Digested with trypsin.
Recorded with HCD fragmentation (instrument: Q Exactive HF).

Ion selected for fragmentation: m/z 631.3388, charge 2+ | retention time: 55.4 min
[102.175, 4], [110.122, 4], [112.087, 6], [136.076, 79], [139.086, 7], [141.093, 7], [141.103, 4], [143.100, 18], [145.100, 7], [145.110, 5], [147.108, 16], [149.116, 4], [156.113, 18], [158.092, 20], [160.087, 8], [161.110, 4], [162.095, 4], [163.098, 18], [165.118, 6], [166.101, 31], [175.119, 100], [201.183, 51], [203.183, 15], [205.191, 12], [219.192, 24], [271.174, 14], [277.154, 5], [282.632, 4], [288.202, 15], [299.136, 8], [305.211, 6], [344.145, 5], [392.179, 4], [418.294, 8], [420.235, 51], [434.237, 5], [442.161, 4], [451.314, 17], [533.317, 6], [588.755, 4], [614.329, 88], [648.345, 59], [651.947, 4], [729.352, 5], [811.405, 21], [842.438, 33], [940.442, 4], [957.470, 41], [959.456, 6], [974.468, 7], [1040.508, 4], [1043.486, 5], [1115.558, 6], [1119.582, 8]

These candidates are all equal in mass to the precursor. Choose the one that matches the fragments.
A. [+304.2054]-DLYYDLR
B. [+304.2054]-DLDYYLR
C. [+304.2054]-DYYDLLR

Answer: B ([+304.2054]-DLDYYLR).

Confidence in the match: 99%
Assignments: 112.087 is immonium R-NH3, 136.076 is immonium Y, 158.092 is y1-NH3, 175.119 is y1, 271.174 is y2-NH3, 277.154 is YL internal, 288.202 is y2, 305.211 is cleaved tag, 392.179 is LDY internal, 420.235 is b1, 434.237 is y3-NH3, 442.161 is DYY internal, 533.317 is b2, 614.329 is y4, 648.345 is b3, 729.352 is y5, 811.405 is b4, 842.438 is y6, 974.468 is b5